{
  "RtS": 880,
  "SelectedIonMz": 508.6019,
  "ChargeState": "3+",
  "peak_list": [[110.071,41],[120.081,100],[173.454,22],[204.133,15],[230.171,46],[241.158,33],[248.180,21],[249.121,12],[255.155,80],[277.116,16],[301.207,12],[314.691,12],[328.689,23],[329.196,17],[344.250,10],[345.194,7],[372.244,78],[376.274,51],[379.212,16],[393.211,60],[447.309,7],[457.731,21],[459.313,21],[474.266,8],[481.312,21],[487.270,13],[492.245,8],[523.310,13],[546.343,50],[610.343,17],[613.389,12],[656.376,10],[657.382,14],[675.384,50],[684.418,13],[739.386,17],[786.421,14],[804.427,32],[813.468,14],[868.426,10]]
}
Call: (tmt)-AAHFEESM(ox)K(tmt)
Conf.: confident
Mods: a TMT 6/10/11-plex tag on the N-terminus, oxidation on M8 and a TMT 6/10/11-plex tag on K9; Chemical formula: C61[13C]8H108N14[15N]2O20S; Theoretical neutral mass: 1522.7856 Da; Intensity explained: 78%; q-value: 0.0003; Order not shown by the fragments: none
Fragment ions: [(110.071, "H immonium"), (120.081, "F immonium"), (230.171, "intact tag"), (249.121, "FE-CO internal"), (255.155, "b3++"), (277.116, "FE internal"), (301.207, "b1"), (328.689, "b4++"), (344.250, "a2"), (372.244, "b2"), (376.274, "y1"), (393.211, "b5++"), (457.731, "b6++"), (459.313, "y2-CH4SO"), (481.312, "a3"), (487.270, "precursor-CH4SO+++"), (492.245, "b7-H2O++"), (523.310, "y2"), (546.343, "y3-CH4SO"), (610.343, "y3"), (656.376, "b4"), (675.384, "y4-CH4SO"), (739.386, "y4"), (804.427, "y5-CH4SO"), (868.426, "y5")]

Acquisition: Species sampled: Arabidopsis thaliana. Quantitative proteomics of Arabidopsis thaliana seedlings comparing the gr1 mutant with wild type. Samples were TMT 6-plex labelled, pooled and fractionated by high pH reverse-phase HPLC, so each run is one fraction of the mixed sample. Experimental condition: material: seedling. The proteins were cleaved with trypsin. Peptides were fragmented with HCD and the spectra were recorded on Q Exactive.